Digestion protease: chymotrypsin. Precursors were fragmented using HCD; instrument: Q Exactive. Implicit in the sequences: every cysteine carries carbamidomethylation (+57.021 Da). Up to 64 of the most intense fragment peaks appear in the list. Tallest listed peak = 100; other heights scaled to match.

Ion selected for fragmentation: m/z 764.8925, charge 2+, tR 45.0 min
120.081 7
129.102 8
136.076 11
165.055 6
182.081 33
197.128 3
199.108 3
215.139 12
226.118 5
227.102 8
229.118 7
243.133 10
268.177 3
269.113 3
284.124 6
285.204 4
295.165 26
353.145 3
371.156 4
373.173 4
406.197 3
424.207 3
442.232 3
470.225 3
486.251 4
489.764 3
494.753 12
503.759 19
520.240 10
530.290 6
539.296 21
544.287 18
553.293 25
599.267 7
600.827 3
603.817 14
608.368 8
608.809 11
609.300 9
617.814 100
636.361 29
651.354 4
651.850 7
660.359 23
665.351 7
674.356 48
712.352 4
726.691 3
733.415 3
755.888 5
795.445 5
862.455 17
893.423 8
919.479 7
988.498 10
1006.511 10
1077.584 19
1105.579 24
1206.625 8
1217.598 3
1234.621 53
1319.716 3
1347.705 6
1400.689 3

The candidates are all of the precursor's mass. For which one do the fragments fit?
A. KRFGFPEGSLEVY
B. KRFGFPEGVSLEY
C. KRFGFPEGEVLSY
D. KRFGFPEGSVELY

Answer: D

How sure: 0.99
What each peak is:
* 120.081 = F immonium
* 136.076 = Y immonium
* 182.081 = y(1)
* 199.108 = internal-PE-CO
* 215.139 = internal-EL-CO
* 227.102 = internal-PE
* 229.118 = internal-VE
* 243.133 = internal-EL
* 268.177 = b(2)-NH3
* 284.124 = internal-PEG
* 285.204 = b(2)
* 295.165 = y(2)
* 371.156 = internal-PEGS
* 373.173 = internal-EGSV
* 406.197 = y(3)-H2O
* 424.207 = y(3)
* 470.225 = internal-PEGSV
* 494.753 = b(9)-H2O^2
* 503.759 = b(9)^2
* 544.287 = b(10)-H2O^2
* 553.293 = b(10)^2
* 599.267 = internal-PEGSVE
* 608.368 = a(5)
* 608.809 = b(11)-H2O^2
* 609.300 = b(11)-NH3^2
* 617.814 = b(11)^2
* 636.361 = b(5)
* 665.351 = b(12)-H2O^2
* 674.356 = b(12)^2
* 733.415 = b(6)
* 755.888 = p-H2O^2
* 862.455 = b(7)
* 893.423 = y(8)
* 919.479 = b(8)
* 988.498 = b(9)-H2O
* 1006.511 = b(9)
* 1077.584 = a(10)
* 1105.579 = b(10)
* 1206.625 = a(11)
* 1217.598 = b(11)-NH3
* 1234.621 = b(11)
* 1319.716 = a(12)
* 1347.705 = b(12)
* 1400.689 = y(12)